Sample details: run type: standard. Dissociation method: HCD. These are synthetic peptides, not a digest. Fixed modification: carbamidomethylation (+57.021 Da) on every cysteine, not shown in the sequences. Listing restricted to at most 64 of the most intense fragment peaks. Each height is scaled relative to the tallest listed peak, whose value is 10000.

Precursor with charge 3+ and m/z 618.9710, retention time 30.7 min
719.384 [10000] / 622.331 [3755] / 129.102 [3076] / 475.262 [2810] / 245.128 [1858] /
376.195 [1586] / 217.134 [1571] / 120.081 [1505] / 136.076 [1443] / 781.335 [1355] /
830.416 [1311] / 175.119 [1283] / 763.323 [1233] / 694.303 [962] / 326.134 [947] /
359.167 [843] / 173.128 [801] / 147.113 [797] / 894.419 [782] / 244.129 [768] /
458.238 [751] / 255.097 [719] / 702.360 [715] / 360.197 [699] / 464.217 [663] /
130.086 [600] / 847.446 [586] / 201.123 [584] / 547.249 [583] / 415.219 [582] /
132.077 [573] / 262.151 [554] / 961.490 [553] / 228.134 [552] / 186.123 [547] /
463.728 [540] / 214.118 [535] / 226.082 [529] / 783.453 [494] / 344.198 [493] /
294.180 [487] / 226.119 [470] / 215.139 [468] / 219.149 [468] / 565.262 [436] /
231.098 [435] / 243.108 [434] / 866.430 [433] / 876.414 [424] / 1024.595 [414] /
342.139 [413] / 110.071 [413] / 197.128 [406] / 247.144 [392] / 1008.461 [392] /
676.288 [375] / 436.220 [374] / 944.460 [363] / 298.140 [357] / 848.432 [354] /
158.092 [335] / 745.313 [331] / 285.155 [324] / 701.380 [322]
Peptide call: KDGYTESLNQPFVNSR
Certainty: firm
Runners-up: none close
Formula: C80H123N23O28; Monoisotopic mass: 1853.8908 Da; Explained intensity: 77%
Peak identities: 175.119 y1; 262.151 y2; 376.195 y3; 475.262 y4; 622.331 y5; 719.384 y6; 360.197 y6^2; 847.446 y7; 961.490 y8; 244.129 b2; 464.217 b4; 565.262 b5; 694.303 b6; 781.335 b7; 894.419 b8; 1008.461 b9; 158.092 y1-NH3; 245.128 y2-NH3; 359.167 y3-NH3; 458.238 y4-NH3; 701.380 y6-H2O; 702.360 y6-NH3; 830.416 y7-NH3; 415.219 y7-H2O^2; 944.460 y8-NH3; 226.119 b2-H2O; 547.249 b5-H2O; 676.288 b6-H2O; 763.323 b7-H2O; 876.414 b8-H2O; 436.220 a4; 866.430 a8; 173.128 internal-SL-CO; 186.123 internal-VN-CO; 201.123 internal-SL; 214.118 internal-VN; 219.149 internal-FV-CO; 228.134 internal-LN; 231.098 internal-TE; 243.108 internal-NQ; 247.144 internal-FV; 344.198 internal-PFV; 120.081 imm(F); 136.076 imm(Y)